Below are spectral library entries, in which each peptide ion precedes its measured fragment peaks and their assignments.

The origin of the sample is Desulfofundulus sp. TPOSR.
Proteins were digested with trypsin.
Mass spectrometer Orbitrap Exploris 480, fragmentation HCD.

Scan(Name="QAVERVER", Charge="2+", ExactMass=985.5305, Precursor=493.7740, mz_array=np.array([101.071, 112.087, 129.102, 155.082, 158.093, 172.109, 175.119, 182.093, 200.103, 254.152, 269.125, 280.170, 282.146, 299.173, 304.163, 385.713, 394.226, 403.232, 429.744, 430.234, 454.753, 455.249, 463.757, 464.251, 476.255, 484.768, 485.263, 542.307, 559.334, 628.340, 653.340, 671.350, 770.417, 784.434, 787.444, 794.422, 795.405, 812.427, 830.443, 841.458]), intensity_array=np.array([5, 4, 4, 4, 3, 6, 35, 3, 7, 2, 3, 8, 3, 3, 3, 3, 2, 7, 3, 6, 4, 2, 3, 3, 33, 77, 100, 7, 4, 3, 3, 14, 14, 7, 3, 4, 6, 19, 6, 5]), assignment=["a1", "imm R-NH3", "", "", "y1-NH3", "a2", "y1", "b2-H2O", "b2", "", "", "y4²⁺", "b3-NH3", "b3", "y2", "y6-NH3²⁺", "y6²⁺", "y3", "y7²⁺", "", "", "", "", "", "", "prec-H2O²⁺", "prec-NH3²⁺", "y4-NH3", "y4", "", "", "y5-NH3", "y6-NH3", "a7", "y6", "b7-H2O", "b7-NH3", "b7", "", "y7-NH3"])
Confidence: confident, 99%